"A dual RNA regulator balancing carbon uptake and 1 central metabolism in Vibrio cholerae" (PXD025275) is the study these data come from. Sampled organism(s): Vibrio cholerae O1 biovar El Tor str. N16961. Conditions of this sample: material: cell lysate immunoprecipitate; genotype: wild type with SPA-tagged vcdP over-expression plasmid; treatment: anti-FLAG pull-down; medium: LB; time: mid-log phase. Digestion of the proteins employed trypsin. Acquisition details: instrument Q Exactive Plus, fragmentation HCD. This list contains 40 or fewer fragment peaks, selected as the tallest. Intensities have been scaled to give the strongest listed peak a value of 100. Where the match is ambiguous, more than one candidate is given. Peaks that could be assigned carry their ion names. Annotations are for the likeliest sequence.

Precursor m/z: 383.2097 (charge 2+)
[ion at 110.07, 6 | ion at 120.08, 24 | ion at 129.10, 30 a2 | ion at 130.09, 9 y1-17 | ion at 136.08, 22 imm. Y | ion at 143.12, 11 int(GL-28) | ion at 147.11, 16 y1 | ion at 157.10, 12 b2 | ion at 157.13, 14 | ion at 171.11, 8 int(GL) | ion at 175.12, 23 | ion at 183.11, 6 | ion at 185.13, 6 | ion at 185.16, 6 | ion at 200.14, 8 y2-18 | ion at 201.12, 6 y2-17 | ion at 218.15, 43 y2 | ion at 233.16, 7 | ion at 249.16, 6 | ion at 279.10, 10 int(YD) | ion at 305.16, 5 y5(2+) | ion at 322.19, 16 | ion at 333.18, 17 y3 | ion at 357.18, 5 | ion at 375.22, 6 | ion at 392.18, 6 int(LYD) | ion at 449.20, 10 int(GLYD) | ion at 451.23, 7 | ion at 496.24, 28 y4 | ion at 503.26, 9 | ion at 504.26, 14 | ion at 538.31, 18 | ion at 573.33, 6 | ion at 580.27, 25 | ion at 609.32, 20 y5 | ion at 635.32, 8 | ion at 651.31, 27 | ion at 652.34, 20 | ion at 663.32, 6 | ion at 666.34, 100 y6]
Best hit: VGLYDAK (99%)
Mods: none; Elemental formula: C35H56N8O11; Error: -2.6 ppm; Bonds covered: 6 of 6; Neutral mass: 764.405 Da; Residues whose order the peaks leave open: none